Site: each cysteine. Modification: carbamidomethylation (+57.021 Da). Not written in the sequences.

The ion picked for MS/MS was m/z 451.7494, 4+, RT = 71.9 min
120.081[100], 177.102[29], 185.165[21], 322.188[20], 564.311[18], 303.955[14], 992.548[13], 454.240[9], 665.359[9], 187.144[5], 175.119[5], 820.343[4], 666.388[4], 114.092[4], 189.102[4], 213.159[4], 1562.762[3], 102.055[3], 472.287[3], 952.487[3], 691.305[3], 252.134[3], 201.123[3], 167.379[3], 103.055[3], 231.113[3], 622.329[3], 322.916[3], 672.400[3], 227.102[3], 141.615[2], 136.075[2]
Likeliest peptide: LVARPEPATGFTLEFR, 90%
Modifications: none | Matched intensity: 69% | Cleavages seen: 7 of 15 | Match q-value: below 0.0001 | Protein match: Fascin (Fscn1, Q61553) | Position in protein: 202-217 | Organism: Mus musculus
Peak identities:
120.081[100] immonium F, 177.102[29] unassigned, 185.165[21] a2, 322.188[20] y2, 564.311[18] y4, 303.955[14] unassigned, 992.548[13] b10, 454.240[9] internal-ARPE, 665.359[9] y5, 187.144[5] unassigned, 175.119[5] y1, 820.343[4] unassigned, 666.388[4] b6, 114.092[4] unassigned, 189.102[4] unassigned, 213.159[4] b2, 1562.762[3] unassigned, 102.055[3] immonium E, 472.287[3] unassigned, 952.487[3] y8-H2O, 691.305[3] unassigned, 252.134[3] unassigned, 201.123[3] unassigned, 167.379[3] unassigned, 103.055[3] unassigned, 231.113[3] unassigned, 622.329[3] unassigned, 322.916[3] unassigned, 672.400[3] unassigned, 227.102[3] internal-PE, 141.615[2] unassigned, 136.075[2] unassigned

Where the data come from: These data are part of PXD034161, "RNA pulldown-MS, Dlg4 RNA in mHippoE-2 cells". Species: Mus musculus. The study seeks RNA-binding proteins that prefer m6A-modified RNA, using a biotinylated RNA bait from a known m6A site in the Dlg4 (PSD-95) mRNA 3'-UTR. Lysates of a mouse hippocampal cell line were pulled down with m6A-RNA, unmodified A-RNA or no RNA, and the eluates were compared by proteomics. Experimental condition: strain: mHippoE-2; material: hippocampal cell line lysate; extract: RNA pulldown, streptavidin-agarose, biotin elution. Protease for the digest: trypsin. Instrument used: Q Exactive HF.